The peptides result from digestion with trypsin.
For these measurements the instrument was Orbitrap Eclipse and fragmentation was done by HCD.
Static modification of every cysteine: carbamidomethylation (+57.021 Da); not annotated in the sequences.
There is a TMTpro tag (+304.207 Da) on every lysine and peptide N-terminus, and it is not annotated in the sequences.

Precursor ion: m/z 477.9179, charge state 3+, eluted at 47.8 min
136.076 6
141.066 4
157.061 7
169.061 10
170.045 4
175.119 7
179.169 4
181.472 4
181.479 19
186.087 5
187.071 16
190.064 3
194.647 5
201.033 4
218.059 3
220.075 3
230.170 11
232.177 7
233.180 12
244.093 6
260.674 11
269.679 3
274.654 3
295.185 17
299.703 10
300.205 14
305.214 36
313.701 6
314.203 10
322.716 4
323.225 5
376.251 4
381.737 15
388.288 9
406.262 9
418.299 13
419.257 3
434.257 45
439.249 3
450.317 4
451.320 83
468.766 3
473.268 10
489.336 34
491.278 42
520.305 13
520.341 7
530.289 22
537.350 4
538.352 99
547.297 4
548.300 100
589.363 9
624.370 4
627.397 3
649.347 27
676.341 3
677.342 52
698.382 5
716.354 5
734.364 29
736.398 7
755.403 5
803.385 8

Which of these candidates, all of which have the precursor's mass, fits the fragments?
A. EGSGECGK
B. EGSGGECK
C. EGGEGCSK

C fits best.

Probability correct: 99%
Peak assignments:
y1: 451.32
y2: 538.35
y2^2: 269.68
y3: 698.38
y4: 755.40
b1: 434.26
b2: 491.28
b3: 548.30
b4: 677.34
b5: 734.36
y2-H2O: 520.34
y2-H2O^2: 260.67
b2-H2O: 473.27
b3-H2O: 530.29
b5-H2O: 716.35
a1: 406.26
a3: 520.31
a4: 649.35
GE-H2O internal: 169.06
GE internal: 187.07
GC-CO internal: 190.06
GC internal: 218.06
GGE internal: 244.09
whole tag: 305.21